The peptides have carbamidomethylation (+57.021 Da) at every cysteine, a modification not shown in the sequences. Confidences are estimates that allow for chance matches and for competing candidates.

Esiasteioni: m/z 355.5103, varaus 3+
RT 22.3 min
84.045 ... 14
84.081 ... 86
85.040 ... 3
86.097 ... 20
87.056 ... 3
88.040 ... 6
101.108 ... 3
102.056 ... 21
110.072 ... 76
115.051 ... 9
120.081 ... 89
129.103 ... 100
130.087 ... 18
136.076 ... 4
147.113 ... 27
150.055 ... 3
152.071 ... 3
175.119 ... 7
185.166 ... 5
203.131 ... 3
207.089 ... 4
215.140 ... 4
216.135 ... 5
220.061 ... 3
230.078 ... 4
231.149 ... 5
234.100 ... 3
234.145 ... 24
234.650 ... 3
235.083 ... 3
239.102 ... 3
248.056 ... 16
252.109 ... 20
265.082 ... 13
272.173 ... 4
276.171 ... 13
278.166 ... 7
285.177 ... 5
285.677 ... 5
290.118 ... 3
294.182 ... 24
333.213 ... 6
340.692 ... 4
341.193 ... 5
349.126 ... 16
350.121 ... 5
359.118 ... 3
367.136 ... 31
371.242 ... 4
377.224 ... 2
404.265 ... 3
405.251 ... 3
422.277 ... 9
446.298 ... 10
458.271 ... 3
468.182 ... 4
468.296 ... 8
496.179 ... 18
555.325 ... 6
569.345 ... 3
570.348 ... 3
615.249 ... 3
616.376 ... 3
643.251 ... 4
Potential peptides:
1. HNDEFKFK | 0.99
Modified residues: none | Chemical formula: C49H69N13O14 | Mass error: +0.4 ppm | Explained intensity: 75% | Order not fixed by the main ion series: H1-N2
What each peak is: Imm-E-18 at 84.05 | Imm-K-17 at 84.08 | Imm-N at 87.06 | Imm-D at 88.04 | Imm-K at 101.11 | Imm-E at 102.06 | Imm-H at 110.07 | Imm-F at 120.08 | y1-18 at 129.10 | y1-17 at 130.09 | y1 at 147.11 | y3-17(2+) at 203.13 | int ND at 230.08 | b2-18 at 234.10 | b2-17 at 235.08 | b2 at 252.11 | y2-18 at 276.17 | y4(2+) at 285.18 | y2 at 294.18 | y5-18(2+) at 340.69 | b3-18 at 349.13 | int NDE at 359.12 | b3 at 367.14 | y3-18 at 404.27 | y3-17 at 405.25 | y3 at 422.28 | a4 at 468.18 | b4 at 496.18 | y4 at 569.35 | a5 at 615.25 | b5 at 643.25

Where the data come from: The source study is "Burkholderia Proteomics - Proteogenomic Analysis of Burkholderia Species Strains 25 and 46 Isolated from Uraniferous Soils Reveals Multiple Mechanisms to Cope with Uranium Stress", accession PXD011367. The sample was taken from Burkholderia sp. H5.7(2011). Sample conditions: strain: SRS-46; genome: SAMN08567954; material: cells; treatment: untreated (no uranium); dose: 0 µM uranium; time: 1 day; medium: 4 M medium with 0.04% yeast extract. The digestion used trypsin. Data were collected on Q Exactive.